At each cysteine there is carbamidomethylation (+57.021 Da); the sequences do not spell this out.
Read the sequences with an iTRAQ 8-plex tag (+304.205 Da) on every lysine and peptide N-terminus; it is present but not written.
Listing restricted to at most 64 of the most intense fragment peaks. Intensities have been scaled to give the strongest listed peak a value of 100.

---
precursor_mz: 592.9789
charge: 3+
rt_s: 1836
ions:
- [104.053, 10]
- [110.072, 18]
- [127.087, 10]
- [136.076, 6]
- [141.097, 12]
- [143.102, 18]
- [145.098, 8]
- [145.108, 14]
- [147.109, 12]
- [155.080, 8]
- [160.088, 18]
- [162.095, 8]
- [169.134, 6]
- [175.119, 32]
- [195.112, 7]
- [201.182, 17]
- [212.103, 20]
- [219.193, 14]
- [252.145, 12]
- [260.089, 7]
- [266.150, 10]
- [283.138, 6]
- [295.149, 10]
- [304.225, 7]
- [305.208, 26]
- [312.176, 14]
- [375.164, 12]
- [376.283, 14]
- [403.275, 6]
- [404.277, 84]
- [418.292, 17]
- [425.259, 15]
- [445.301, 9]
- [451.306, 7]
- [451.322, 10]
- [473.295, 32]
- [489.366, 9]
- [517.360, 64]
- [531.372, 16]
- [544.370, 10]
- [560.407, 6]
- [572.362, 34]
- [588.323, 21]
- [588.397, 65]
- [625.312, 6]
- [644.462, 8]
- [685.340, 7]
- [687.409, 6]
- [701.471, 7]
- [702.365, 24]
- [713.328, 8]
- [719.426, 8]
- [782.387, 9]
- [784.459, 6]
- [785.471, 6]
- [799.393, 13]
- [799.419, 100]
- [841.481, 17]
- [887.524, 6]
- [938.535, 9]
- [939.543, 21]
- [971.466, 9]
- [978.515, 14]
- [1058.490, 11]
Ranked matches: {"VLAMSGDPNYLHR": 0.99}
Calculated monoisotopic mass: 1775.9295 Da
Mass error: -8.2 ppm
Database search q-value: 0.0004
Protein match: Serine/threonine-protein phosphatase 2A 65 kDa regulatory subunit A alpha isoform (Ppp2r1a, Q76MZ3)
Position in protein: 486-498
Observed mass: 1775.915 Da
Marked peaks:
175.119  y1
312.176  y2
425.259  y3
588.323  y4
702.365  y5
799.419  y6
971.466  y8
1058.490  y9
404.277  b1
517.360  b2
588.397  b3
719.426  b4
978.515  b7
295.149  y2-NH3
685.340  y5-NH3
782.387  y6-NH3
376.283  a1
489.366  a2
560.407  a3
212.103  int. PN
375.164  int. PNY
104.053  imm(M)
110.072  imm(H)
136.076  imm(Y)
305.208  whole tag

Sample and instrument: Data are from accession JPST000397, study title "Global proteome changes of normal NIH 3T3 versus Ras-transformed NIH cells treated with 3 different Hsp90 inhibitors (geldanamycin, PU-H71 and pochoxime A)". The sample was sourced from Mus musculus. Proteolysis was carried out with trypsin. The instrument in this experiment was TripleTOF 5600.